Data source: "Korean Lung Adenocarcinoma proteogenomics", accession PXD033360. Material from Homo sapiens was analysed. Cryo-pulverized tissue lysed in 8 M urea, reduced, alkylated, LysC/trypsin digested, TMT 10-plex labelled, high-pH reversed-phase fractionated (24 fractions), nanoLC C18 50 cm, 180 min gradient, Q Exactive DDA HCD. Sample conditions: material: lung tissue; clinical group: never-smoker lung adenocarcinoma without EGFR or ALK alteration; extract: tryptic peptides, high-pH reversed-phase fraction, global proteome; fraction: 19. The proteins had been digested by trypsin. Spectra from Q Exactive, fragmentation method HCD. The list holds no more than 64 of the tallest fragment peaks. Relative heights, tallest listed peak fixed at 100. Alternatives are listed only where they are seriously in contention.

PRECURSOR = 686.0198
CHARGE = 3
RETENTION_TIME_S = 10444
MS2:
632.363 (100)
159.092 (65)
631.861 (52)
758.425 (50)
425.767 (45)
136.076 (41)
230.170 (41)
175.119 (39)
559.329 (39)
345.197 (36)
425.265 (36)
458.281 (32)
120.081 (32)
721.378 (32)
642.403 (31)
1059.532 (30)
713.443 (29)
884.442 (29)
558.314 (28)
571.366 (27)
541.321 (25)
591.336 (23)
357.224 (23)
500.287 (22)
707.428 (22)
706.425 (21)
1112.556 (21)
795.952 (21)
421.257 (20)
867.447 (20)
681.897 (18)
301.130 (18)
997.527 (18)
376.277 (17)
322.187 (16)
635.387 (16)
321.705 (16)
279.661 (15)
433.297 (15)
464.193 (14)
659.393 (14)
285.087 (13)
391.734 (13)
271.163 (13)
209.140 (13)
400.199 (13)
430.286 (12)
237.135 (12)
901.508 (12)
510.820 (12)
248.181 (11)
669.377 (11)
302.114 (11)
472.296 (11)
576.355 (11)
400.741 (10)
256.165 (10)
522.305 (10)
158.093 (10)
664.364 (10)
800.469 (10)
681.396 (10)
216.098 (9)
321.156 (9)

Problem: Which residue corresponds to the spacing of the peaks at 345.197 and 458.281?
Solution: The interval measures 113.084 and matches leucine or isoleucine (L/I), residue mass 113.084.

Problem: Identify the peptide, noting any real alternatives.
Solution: [TMT6plex]-DLTQAWDLYYHVFR, very strong, 99%

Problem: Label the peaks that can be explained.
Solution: 175.119 (y_1), 322.187 (y_2), 421.257 (y_3), 558.314 (y_4), 279.661 (y_4++), 721.378 (y_5), 884.442 (y_6), 997.527 (y_7), 1112.556 (y_8), 345.197 (b_1), 458.281 (b_2), 559.329 (b_3), 758.425 (b_5), 1059.532 (b_7), 158.093 (y_1-NH3), 541.321 (b_3-H2O), 669.377 (b_4-H2O), 430.286 (a_2), 209.140 (int HV-CO), 237.135 (int HV), 301.130 (int YH), 302.114 (int WD), 400.199 (int YHV), 464.193 (int YYH), 120.081 (Imm-F), 136.076 (Imm-Y), 159.092 (Imm-W), 230.170 (tag ion)

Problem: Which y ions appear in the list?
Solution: y1, y2, y3, y4, y5, y6, y7 and y8.